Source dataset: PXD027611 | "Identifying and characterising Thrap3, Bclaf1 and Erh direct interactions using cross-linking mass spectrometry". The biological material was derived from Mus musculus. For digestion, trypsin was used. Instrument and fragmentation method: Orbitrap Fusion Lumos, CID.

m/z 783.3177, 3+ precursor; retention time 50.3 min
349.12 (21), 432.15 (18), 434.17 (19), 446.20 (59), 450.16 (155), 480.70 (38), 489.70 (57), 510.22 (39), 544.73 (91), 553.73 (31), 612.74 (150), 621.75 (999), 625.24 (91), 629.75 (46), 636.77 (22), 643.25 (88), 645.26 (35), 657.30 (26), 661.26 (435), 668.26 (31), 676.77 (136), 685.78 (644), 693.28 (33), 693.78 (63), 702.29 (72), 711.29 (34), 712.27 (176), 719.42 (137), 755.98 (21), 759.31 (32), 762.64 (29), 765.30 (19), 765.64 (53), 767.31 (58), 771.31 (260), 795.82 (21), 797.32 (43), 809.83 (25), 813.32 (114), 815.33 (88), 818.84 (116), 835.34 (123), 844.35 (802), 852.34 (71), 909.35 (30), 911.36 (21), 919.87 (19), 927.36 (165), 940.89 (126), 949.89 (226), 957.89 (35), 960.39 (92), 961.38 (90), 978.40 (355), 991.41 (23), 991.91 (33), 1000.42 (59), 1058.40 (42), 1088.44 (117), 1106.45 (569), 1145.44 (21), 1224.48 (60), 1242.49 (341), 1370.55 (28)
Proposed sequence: NSM[Oxidation]TPNPGYQPSMNTSDM[Oxidation]MGR 0.55; NSM[Oxidation]TPNPGYQPSMNTSDMM[Oxidation]GR 0.40
From protein: AT-rich interactive domain-containing protein 1A (Arid1a, A2BH40) | Species: Mus musculus | Observed mass: 2346.931 Da
Annotation under the best match:
349.12 21 b3
432.15 18 b4-H2O
434.17 19 internal-SMNT
446.20 59 internal-PGYQ
450.16 155 b4
480.70 38 ?
489.70 57 ?
510.22 39 y4
544.73 91 ?
553.73 31 ?
612.74 150 y11-H2O^2+
621.75 999 y11^2+
625.24 91 y5
629.75 46 ?
636.77 22 ?
643.25 88 b6-H2O
645.26 35 ?
657.30 26 internal-PNPGYQ
661.26 435 b6
668.26 31 ?
676.77 136 y12-H2O^2+
685.78 644 y12^2+
693.28 33 ?
693.78 63 ?
702.29 72 ?
711.29 34 ?
712.27 176 y6
719.42 137 ?
755.98 21 ?
759.31 32 ?
762.64 29 ?
765.30 19 ?
765.64 53 ?
767.31 58 y13^2+
771.31 260 ?
795.82 21 y14^2+
797.32 43 b8-H2O
809.83 25 ?
813.32 114 y7
815.33 88 b8
818.84 116 ?
835.34 123 y15-H2O^2+
844.35 802 y15^2+
852.34 71 ?
909.35 30 y8-H2O
911.36 21 ?
919.87 19 ?
927.36 165 y8
940.89 126 y17-H2O^2+
949.89 226 y17^2+
957.89 35 ?
960.39 92 b9-H2O
961.38 90 b9-NH3
978.40 355 b9
991.41 23 y18-H2O^2+
991.91 33 y18-NH3^2+
1000.42 59 y18^2+
1058.40 42 y9
1088.44 117 b10-H2O
1106.45 569 b10
1145.44 21 y10
1224.48 60 y11-H2O
1242.49 341 y11
1370.55 28 y12